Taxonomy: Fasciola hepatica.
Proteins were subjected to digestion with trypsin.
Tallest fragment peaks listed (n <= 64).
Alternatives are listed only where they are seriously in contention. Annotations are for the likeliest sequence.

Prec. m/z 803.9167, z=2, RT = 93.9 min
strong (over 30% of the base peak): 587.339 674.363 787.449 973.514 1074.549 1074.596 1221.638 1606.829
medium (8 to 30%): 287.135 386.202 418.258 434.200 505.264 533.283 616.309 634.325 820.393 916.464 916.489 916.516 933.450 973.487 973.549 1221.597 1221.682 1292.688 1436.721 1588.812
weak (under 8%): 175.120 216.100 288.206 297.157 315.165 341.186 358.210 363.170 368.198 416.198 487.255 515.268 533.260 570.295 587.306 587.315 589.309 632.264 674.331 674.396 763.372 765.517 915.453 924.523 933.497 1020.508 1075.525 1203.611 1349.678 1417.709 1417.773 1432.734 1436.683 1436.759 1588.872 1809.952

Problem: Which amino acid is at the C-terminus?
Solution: That is arginine (R).

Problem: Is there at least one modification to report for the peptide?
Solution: No.

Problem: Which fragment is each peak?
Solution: y1 (175.120), y2 (288.206), y5 (587.339), y6 (674.363), y7 (787.449), y8 (916.489), y9 (973.514), y9(2+) (487.255), y10 (1074.549), y11 (1221.638), y12 (1292.688), y13 (1349.678), y14 (1436.721), b4 (315.165), b5 (386.202), b7 (634.325), b9 (820.393), b10 (933.450), b11 (1020.508), b15 (1432.734), y11-H2O (1203.611), b4-H2O (297.157), b5-H2O (368.198), b6-H2O (515.268), b7-H2O (616.309), b10-H2O (915.453), a5 (358.210), parent (1606.829), int. ASG (216.100), int. ASGA (287.135)

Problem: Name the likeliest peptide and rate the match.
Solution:
1. VASGAFTGEISPAMIR [secure, 99%]

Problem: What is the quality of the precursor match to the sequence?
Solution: The mass error is +0.2 ppm, as the calculated m/z is 803.9165.